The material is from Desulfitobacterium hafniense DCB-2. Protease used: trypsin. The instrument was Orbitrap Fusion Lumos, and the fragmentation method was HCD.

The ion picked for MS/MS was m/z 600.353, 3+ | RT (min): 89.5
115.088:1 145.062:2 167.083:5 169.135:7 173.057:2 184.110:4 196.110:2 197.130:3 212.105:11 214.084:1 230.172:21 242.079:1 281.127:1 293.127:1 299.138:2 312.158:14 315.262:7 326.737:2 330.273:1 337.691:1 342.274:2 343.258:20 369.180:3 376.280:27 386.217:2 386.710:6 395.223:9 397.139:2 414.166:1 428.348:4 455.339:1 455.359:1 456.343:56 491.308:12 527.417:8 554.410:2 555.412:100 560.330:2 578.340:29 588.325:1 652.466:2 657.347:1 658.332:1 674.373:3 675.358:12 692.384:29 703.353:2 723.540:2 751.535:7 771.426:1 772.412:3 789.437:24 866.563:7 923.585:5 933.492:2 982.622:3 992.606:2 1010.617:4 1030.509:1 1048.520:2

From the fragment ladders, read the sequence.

Neutral mass 1798.037 Da (precursor m/z 600.353, 3+).

Take water plus a proton (19.018) as the start and read the y series from the C-terminus:
y1 376.280: +357.262 = K(+229.16)
y2 491.308: +115.028 = D
y3 578.340: +87.032 = S
y4 692.384: +114.044 = N
y5 789.437: +97.053 = P
y7 933.492: +144.055 = maybe G + S; order not shown
y8 1048.520: +115.028 = D
Delta mass, final y ion to intact peptide (MH+): 750.52 = an unread stretch

Reading the b ions from the N-terminus, with a proton (1.007) as the start:
b1 343.258: +342.251 = L/I with the terminal +229.16
b2 456.343: +113.085 = L/I
b3 555.412: +99.069 = V
b4 652.466: +97.054 = P
b5 751.535: +99.069 = V
b6 866.563: +115.028 = D
b7 923.585: +57.022 = G
b8 1010.617: +87.032 = S

The peptide in the match is [TMT6plex]-ILVPVDGSPNSDK[TMT6plex], at 1798.024 Da by calculation. Note that the steps do not separate L from I.

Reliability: 99%
Ion assignments: y1 = 376.28, y2 = 491.31, y3 = 578.34, y4 = 692.38, y5 = 789.44, y5^2 = 395.22, y7 = 933.49, y8 = 1048.52, b1 = 343.26, b2 = 456.34, b3 = 555.41, b4 = 652.47, b5 = 751.54, b6 = 866.56, b7 = 923.59, b8 = 1010.62, y3-H2O = 560.33, y4-H2O = 674.37, y4-NH3 = 675.36, y4-H2O^2 = 337.69, y5-H2O = 771.43, y5-NH3 = 772.41, y5-H2O^2 = 386.22, y5-NH3^2 = 386.71, y8-H2O = 1030.51, b8-H2O = 992.61, a1 = 315.26, a2 = 428.35, a3 = 527.42, a5 = 723.54, a8 = 982.62, int GS = 145.06, int VP-CO = 169.14, int DG = 173.06, int PN-CO = 184.11, int VP = 197.13, int PN = 212.11, int SPN-H2O = 281.13, int SPN = 299.14, int PVD = 312.16, int PVDG = 369.18, int PNSD = 414.17, tag ion = 230.17